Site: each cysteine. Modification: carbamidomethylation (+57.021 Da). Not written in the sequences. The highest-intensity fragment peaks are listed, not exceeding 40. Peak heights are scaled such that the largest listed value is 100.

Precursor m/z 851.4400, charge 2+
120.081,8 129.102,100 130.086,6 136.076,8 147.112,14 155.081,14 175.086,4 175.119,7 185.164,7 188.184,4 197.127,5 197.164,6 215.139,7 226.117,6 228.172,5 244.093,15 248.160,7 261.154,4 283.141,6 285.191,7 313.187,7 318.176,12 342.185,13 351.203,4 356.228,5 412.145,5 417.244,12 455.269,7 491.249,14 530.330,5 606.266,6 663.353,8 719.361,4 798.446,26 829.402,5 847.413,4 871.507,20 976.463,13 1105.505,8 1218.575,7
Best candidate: [Carbamyl]-KIAQLEEQLDNETK
Confidence: near certain
Competing matches: none
Theoretical neutral mass: 1700.8581 Da
Matched intensity: 48%
Protein: Myosin-9 (MYH9, P35579)
Protein positions: 1815-1828
Neutral mass: 1700.865 Da
Peak labels: 129.102 [y1-H2O], 147.112 [y1], 491.249 [y4], 976.463 [y8], 1105.505 [y9], 248.160 [y2], 285.191 [b2], 313.187 [internal IAQ], 1218.575 [y10], 606.266 [y5], 130.086 [y1-NH3], 829.402 [y7-H2O], 356.228 [b3], 719.361 [y6], 847.413 [y7]

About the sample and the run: Taxonomy: Homo sapiens. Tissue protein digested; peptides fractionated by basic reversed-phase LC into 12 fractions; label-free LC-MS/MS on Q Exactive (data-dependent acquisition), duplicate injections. Method used for fragmentation: HCD.